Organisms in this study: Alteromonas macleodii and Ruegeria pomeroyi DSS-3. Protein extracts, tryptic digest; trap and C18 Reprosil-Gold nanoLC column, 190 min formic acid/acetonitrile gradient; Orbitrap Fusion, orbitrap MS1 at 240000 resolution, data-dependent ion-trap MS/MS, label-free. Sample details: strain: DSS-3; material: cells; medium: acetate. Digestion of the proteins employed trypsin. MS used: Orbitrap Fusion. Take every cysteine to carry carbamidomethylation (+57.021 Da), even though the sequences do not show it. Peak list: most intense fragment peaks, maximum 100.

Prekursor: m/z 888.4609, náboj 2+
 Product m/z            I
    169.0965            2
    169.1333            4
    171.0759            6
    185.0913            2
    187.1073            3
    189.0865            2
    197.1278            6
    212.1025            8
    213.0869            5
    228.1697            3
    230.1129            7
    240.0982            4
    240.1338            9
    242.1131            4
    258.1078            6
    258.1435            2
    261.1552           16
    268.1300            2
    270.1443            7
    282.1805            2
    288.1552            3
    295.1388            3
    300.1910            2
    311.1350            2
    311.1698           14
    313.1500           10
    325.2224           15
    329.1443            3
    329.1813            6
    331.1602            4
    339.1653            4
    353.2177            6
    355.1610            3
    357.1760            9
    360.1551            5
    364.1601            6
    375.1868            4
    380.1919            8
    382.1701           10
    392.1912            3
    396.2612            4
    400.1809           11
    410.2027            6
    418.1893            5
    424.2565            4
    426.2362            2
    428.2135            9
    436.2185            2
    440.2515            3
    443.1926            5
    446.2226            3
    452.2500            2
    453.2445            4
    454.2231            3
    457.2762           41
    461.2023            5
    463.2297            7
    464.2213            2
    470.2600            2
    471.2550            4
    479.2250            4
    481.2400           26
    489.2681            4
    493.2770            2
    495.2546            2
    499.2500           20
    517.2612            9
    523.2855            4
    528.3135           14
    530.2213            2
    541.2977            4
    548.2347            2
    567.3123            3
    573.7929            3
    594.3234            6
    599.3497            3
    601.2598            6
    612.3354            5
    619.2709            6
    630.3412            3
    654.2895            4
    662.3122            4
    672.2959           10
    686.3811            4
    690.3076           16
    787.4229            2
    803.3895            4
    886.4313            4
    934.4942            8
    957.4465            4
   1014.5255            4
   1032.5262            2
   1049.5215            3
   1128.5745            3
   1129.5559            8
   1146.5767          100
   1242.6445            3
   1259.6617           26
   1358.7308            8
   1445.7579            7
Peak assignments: y2 +KN at 261.1552; y4 +PV at 457.2762; y5 +A at 528.3135; y6 +A at 599.3497; y7 +S at 686.3811; y8 +T at 787.4229; y9 +F at 934.4942; y10 +D at 1049.5215; y11 +P at 1146.5767; y11 2+ at 573.7929; y12 +I at 1259.6617; y13 +V at 1358.7308; y14 +S at 1445.7579; b3 +AAS at 230.1129; b4 +T at 331.1602; b5 +S at 418.1893; b6 +V at 517.2612; b7 +I at 630.3412; y4-NH3 at 440.2515; y11-H2O at 1128.5745; y11-NH3 at 1129.5559; y12-NH3 at 1242.6445; b3-H2O at 212.1025; b4-H2O at 313.1500; b5-H2O at 400.1809; b6-H2O at 499.2500; b7-H2O at 612.3354; a6 at 489.2681; int(AP) at 169.0965; int(PV-CO) at 169.1333; int(ST-H2O) at 171.0759; int(PD-CO) at 185.0913; int(SV) at 187.1073; int(ST) at 189.0865; int(PV) at 197.1278; int(PD) at 213.0869; int(VK) at 228.1697; int(AAP) at 240.1338; int(TSV-H2O) at 270.1443; int(SVI-H2O) at 282.1805; int(TSV) at 288.1552; int(SVI) at 300.1910; int(PVK) at 325.2224; int(PDF) at 360.1551; int(STSV) at 375.1868; int(APVK) at 396.2612; int(PDFT) at 461.2023; int(PDFTS) at 548.2347; int(PDFTSA) at 619.2709
Assignment: AASTSVIPDFTSAAPVKN
Probability correct: 99%
Competing matches: none close
Chemical formula: C78H126N20O27
Theoretical neutral mass: 1774.9101 Da
Intensity explained: 62%
Bond coverage: 13 of 17
Protein match: YHS domain protein (SPO0954, Q5LUU8)
Species: Ruegeria pomeroyi